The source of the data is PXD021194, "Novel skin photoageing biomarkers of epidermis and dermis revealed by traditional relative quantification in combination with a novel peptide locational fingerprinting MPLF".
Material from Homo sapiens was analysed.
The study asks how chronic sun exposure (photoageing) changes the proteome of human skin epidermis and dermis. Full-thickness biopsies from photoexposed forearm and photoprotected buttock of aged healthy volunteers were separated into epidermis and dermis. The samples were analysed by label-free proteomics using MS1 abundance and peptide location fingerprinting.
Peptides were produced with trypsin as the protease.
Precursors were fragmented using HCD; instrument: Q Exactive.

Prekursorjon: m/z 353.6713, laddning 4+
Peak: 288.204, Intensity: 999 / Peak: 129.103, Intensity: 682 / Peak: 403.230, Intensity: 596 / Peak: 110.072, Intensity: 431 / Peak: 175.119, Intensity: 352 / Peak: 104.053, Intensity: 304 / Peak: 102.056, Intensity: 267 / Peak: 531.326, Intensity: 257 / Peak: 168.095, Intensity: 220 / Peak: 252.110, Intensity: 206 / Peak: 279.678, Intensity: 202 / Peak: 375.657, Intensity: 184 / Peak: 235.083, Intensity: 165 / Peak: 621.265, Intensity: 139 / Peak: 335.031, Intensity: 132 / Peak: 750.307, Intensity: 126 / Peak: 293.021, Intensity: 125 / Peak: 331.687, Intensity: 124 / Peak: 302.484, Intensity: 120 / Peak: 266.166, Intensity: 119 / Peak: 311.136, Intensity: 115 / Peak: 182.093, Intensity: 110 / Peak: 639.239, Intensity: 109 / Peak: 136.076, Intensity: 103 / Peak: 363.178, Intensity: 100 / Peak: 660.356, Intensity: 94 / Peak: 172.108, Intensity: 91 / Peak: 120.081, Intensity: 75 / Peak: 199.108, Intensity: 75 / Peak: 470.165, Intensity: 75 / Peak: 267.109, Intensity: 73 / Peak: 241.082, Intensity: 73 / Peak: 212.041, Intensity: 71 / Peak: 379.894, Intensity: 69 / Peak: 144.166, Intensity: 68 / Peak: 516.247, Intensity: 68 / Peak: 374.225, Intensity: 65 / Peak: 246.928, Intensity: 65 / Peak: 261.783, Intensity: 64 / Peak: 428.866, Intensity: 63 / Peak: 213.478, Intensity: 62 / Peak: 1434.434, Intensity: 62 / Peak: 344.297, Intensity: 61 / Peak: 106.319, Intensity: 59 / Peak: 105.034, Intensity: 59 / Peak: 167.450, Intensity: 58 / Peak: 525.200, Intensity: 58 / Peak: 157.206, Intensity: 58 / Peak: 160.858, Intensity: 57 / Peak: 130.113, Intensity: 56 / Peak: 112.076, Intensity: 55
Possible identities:
1. KN(-nh3)HEEEMKDLR (75%)
Neutral mass: 1410.656 Da
Ion assignments:
| m/z | ion |
|---|---|
| 102.056 | Imm-E |
| 104.053 | Imm-M |
| 110.072 | Imm-H |
| 175.119 | y1 |
| 182.093 | b3²⁺ |
| 235.083 | internal N(-nh3)H |
| 266.166 | y4²⁺ |
| 267.109 | internal HE |
| 288.204 | y2 |
| 311.136 | b5²⁺ |
| 331.687 | y5²⁺ |
| 363.178 | b3 |
| 375.657 | b6²⁺ |
| 403.230 | y3 |
| 516.247 | y8-H2O²⁺ |
| 531.326 | y4 |
| 621.265 | b5 |
| 750.307 | b6 |